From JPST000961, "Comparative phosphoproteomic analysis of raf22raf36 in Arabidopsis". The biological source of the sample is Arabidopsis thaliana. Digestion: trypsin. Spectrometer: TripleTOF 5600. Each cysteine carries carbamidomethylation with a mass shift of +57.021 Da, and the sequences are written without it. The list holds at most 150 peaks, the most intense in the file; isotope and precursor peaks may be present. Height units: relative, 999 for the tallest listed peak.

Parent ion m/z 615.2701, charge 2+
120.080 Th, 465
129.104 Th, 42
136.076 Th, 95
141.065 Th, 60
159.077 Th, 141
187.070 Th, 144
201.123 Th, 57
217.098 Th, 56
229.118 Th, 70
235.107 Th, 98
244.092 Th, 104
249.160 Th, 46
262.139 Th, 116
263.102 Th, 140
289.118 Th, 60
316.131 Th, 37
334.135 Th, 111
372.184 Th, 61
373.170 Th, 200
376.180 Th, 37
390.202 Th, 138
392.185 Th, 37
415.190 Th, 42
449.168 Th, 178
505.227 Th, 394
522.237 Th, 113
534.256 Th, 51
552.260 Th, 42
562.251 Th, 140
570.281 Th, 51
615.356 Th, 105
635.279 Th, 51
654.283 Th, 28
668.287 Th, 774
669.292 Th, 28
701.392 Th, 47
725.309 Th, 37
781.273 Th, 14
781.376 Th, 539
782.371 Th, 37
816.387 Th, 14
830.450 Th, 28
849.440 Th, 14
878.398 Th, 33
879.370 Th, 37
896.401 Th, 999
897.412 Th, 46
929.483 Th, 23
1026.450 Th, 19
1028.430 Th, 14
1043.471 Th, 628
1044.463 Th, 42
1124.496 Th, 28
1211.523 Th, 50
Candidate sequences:
#1 DAFDLYDQDK (confident)
Modifications: none
Formula: C54H76N12O21
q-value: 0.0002
Protein match: Probable calcium-binding protein CML27 (CML27, Q9LE22)
Protein positions: 95-104
Neutral mass: 1228.526 Da
Stretches of unproven order: D1-A2, D9-K10
Fragment assignments:
| m/z | ion |
|---|---|
| 120.080 | F immonium |
| 129.104 | y1-H2O |
| 136.076 | Y immonium |
| 159.077 | a2 |
| 187.070 | b2 |
| 201.123 | int(DL-CO) |
| 229.118 | int(DL) |
| 235.107 | int(FD-CO) |
| 244.092 | int(DQ) |
| 262.139 | y2 |
| 263.102 | int(FD) |
| 316.131 | b3-H2O |
| 334.135 | b3 |
| 372.184 | y3-H2O |
| 373.170 | y3-NH3 |
| 390.202 | y3 |
| 449.168 | b4 |
| 505.227 | y4 |
| 522.237 | y8²⁺ |
| 534.256 | a5 |
| 562.251 | b5 |
| 668.287 | y5 |
| 669.292 | y5 13C |
| 725.309 | b6 |
| 781.376 | y6 |
| 878.398 | y7-H2O |
| 879.370 | y7-NH3 |
| 896.401 | y7 |
| 897.412 | y7 13C |
| 1026.450 | y8-NH3 |
| 1043.471 | y8 |